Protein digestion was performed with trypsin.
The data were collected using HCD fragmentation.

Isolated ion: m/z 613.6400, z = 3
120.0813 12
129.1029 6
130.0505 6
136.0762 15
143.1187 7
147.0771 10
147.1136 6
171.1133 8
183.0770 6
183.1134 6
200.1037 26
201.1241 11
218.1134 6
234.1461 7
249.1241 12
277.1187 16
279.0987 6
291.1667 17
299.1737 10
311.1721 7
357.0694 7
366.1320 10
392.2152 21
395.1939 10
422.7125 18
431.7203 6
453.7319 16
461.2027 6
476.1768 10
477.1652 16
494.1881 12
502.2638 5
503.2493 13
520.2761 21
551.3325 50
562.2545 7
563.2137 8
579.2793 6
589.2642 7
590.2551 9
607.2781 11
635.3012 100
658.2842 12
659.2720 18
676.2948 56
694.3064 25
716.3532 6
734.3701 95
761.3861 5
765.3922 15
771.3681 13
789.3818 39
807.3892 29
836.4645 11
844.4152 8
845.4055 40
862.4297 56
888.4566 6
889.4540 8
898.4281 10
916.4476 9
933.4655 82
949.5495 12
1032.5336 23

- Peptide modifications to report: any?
  No reportable modification.

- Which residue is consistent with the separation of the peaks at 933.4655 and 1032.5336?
  Measured gap 99.0681 versus residue mass 99.0684: a match to valine (V).

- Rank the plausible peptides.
  1) QSYDISIVAQVDQTGSK [90%]

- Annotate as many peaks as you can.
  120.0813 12 ?
129.1029 6 y1-18
130.0505 6 ?
136.0762 15 imm. Y
143.1187 7 VA-28 internal
147.0771 10 ?
147.1136 6 y1
171.1133 8 VA internal
183.0770 6 ?
183.1134 6 IS-18 internal
200.1037 26 AQ internal
201.1241 11 IS internal
218.1134 6 ?
234.1461 7 y2
249.1241 12 ?
277.1187 16 ?
279.0987 6 YD internal
291.1667 17 y3
299.1737 10 VAQ internal
311.1721 7 ?
357.0694 7 ?
366.1320 10 SYD internal
392.2152 21 y4
395.1939 10 ?
422.7125 18 y8-18^2+
431.7203 6 y8^2+
453.7319 16 ?
461.2027 6 ?
476.1768 10 b4-18
477.1652 16 b4-17
494.1881 12 b4
502.2638 5 y5-18
503.2493 13 y5-17
520.2761 21 y5
551.3325 50 ?
562.2545 7 ?
563.2137 8 ?
579.2793 6 a5
589.2642 7 b5-18
590.2551 9 ?
607.2781 11 b5
635.3012 100 y6
658.2842 12 ?
659.2720 18 ?
676.2948 56 b6-18
694.3064 25 b6
716.3532 6 y7-18
734.3701 95 y7
761.3861 5 ?
765.3922 15 ?
771.3681 13 ?
789.3818 39 b7-18
807.3892 29 b7
836.4645 11 ?
844.4152 8 y8-18
845.4055 40 y8-17
862.4297 56 y8
888.4566 6 b8-18
889.4540 8 ?
898.4281 10 ?
916.4476 9 y9-17
933.4655 82 y9
949.5495 12 ?
1032.5336 23 y10

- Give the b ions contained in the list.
  b4, b5, b6 and b7.

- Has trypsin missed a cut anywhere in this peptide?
  There are none.